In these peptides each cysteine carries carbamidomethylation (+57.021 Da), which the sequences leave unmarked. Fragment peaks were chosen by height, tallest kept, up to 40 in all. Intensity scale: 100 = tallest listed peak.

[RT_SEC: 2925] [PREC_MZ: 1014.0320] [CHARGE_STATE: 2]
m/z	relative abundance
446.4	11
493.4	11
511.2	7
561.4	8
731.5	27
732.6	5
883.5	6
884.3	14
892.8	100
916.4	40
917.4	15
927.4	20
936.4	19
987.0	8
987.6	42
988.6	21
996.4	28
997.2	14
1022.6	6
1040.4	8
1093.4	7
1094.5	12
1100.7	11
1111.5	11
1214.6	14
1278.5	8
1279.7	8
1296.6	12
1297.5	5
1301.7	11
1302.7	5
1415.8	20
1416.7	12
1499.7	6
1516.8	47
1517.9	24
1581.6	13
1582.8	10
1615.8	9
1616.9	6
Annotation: 446.4 y3; 493.4 b6-H2O; 511.2 b6; 561.4 y4; 731.5 y6; 732.6 y6 isotope; 883.5 y17-H2O^2+; 892.8 y17^2+; 916.4 y8; 917.4 y8 isotope; 927.4 b10; 936.4 y18^2+; 987.6 y9; 988.6 y9 isotope; 1022.6 b11-H2O; 1040.4 b11; 1093.4 b12-H2O; 1094.5 b12-NH3; 1100.7 y10; 1111.5 b12; 1214.6 y11; 1278.5 b14-H2O; 1279.7 b14-NH3; 1296.6 b14; 1297.5 b14 isotope; 1301.7 y12; 1302.7 y12 isotope; 1415.8 y13; 1416.7 y13 isotope; 1499.7 y14-NH3; 1516.8 y14; 1517.9 y14 isotope; 1581.6 b17; 1582.8 b17 isotope; 1615.8 y15; 1616.9 y15 isotope
Possible identities: {"VGSPAVTNSNIAGQGLDWLK": "secure, 99%"}
Formula: C89H143N25O29; Cleavages seen: 13 of 19; Neutral mass: 2026.049 Da

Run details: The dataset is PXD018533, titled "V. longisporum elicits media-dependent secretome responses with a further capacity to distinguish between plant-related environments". Source organism: Verticillium longisporum. Sample details: strain: Vl43; material: culture supernatant (exoproteome); medium: simulated xylem medium; time: 4 days in test medium after 4 days pre-culture. The protease here was trypsin. Acquisition details: instrument LTQ Orbitrap Velos, fragmentation CID. Low-resolution MS/MS; allow 0.5 m/z on fragment masses.